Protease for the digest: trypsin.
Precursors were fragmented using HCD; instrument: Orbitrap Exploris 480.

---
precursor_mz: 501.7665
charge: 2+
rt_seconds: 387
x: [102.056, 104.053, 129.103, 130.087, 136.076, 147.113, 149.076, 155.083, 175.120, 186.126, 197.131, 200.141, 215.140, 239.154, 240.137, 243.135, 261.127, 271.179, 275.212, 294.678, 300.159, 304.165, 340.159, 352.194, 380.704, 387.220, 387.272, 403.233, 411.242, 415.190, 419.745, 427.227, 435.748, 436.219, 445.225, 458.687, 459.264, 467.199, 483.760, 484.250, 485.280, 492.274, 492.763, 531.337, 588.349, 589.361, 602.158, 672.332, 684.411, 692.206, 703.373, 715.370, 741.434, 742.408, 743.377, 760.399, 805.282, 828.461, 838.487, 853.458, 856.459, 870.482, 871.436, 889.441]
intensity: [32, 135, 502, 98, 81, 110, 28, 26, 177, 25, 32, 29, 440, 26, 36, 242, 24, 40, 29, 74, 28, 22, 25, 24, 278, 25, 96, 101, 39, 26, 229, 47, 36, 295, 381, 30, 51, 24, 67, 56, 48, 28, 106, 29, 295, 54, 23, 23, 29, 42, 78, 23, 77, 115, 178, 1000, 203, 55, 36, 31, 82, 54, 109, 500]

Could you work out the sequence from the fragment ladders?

A neutral mass of 1001.518 Da follows from the precursor at m/z 501.7665 with charge 2+.

y-ion ladder, read starting at the C-terminus, from H2O plus a proton (19.018):
y1 175.120: +156.102 = R
y2 304.165: +129.045 = E
y3 403.233: +99.068 = V
y5 588.349: +185.116 = a gap that fits G + K (order open)
y6 703.373: +115.024 = D
y7 760.399: +57.026 = G
y8 889.441: +129.042 = E
Mass difference, last y ion to MH+: 113.08 = L/I

The b-ion series, read from the N-terminus, with a start of 1.007 (one proton):
b2 243.135: +242.128 = a gap that fits E + L/I, or K + N (order open)
b3 300.159: +57.024 = G

From these steps alone: LEGD<185.116>VER. Any L could be I.

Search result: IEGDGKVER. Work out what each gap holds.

185.116 = GK (calculated 185.116)
The whole peptide comes to 1001.514 Da, against 1001.518 measured.

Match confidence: secure, 99%
Peaks accounted for:
760.399 → y7
889.441 → y8
215.140 → a2
445.225 → y8^2
436.219 → y8-H2O^2
588.349 → y5
380.704 → y7^2
243.135 → b2
743.377 → y7-NH3
175.120 → y1
871.436 → y8-H2O
492.763 → p-H2O^2
403.233 → y3
703.373 → y6
294.678 → y5^2
102.056 → immonium E
300.159 → b3
186.126 → int(GK)
352.194 → y6^2
304.165 → y2